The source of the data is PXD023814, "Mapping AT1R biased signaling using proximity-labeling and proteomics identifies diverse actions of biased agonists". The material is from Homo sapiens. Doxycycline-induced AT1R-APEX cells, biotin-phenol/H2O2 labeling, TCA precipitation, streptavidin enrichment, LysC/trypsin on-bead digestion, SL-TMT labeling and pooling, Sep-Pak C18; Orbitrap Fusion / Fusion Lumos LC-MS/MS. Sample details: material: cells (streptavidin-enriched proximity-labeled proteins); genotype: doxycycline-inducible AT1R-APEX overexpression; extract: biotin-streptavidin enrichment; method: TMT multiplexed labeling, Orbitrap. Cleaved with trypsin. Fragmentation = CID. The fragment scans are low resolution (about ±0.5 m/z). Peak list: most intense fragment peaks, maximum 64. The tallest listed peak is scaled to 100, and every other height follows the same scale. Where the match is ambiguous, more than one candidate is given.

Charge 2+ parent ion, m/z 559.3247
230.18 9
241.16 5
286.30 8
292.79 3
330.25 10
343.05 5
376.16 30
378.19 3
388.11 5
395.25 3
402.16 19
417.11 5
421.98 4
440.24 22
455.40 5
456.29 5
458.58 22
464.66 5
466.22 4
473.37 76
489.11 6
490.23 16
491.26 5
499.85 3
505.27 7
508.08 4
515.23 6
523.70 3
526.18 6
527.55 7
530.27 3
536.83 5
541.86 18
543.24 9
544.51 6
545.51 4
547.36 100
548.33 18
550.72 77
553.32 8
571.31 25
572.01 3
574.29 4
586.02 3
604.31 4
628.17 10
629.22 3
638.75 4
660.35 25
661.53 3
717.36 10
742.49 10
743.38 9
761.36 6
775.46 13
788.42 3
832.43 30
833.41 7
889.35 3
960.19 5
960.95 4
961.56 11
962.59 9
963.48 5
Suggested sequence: TALGDIGNK[TMT6plex] [high, 99%]
Modifications: a TMT 6/10/11-plex tag on K9; Formula: C45[13C]4H85N12[15N]O16; Intensity explained: 64%; Cleavages seen: 7 of 8; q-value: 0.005; Protein match: G2/mitotic-specific cyclin-B1 (CCNB1, P14635); Protein's organism: Homo sapiens; Observed mass: 1116.635 Da
Peak labels:
m/z 286.30: b3
m/z 343.05: b4
m/z 376.16: y1
m/z 440.24: b5-H2O
m/z 473.37: y7^2+
m/z 490.23: y2
m/z 491.26: y2 13C
m/z 530.27: y3-NH3
m/z 547.36: y3
m/z 548.33: y3 13C
m/z 550.72: p-H2O^2+
m/z 553.32: b6-H2O
m/z 571.31: b6
m/z 628.17: b7
m/z 629.22: b7 13C
m/z 660.35: y4
m/z 661.53: y4 13C
m/z 742.49: b8
m/z 775.46: y5
m/z 832.43: y6
m/z 833.41: y6 13C